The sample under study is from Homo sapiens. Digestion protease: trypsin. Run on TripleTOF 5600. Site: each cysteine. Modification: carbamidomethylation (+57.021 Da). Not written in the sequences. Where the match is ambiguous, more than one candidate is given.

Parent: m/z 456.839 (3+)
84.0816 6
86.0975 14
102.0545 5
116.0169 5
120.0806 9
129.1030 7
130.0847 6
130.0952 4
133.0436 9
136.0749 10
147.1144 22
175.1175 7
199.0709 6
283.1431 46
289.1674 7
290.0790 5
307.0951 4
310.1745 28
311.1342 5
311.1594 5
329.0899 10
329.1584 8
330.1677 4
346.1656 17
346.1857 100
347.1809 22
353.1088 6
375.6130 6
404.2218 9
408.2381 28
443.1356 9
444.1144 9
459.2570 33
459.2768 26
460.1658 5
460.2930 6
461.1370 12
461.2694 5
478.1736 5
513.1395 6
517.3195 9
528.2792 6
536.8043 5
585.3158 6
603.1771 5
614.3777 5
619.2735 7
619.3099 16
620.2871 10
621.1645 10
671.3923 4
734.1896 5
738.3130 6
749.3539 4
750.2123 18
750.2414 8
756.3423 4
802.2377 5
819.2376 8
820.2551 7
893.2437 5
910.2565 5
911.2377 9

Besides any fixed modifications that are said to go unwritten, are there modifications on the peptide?
No, nothing to report.

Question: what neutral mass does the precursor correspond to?
Taking the proton mass 1.00728 off the m/z and then multiplying by 3 gives 1367.495 Da.

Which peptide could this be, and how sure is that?
QGCDCECLGGGR
Posterior probability: 99%

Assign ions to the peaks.
346.1857 y4+, 750.2123 b6+, 619.3099 y6+, 86.0975 imm(L/I), 461.1370 b4+, 621.1645 b5+, 329.0899 b3-NH3+, 444.1144 b4-NH3+, 133.0436 imm(C(cam)), 443.1356 b4-H2O+, 329.1584 y4-NH3+, 175.1175 y1+, 289.1674 y3+, 102.0545 imm(E), 910.2565 b7+

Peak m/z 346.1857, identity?
That peak, m/z 346.1857, is y4+: the last 4 residues (GGGR), charge 1+.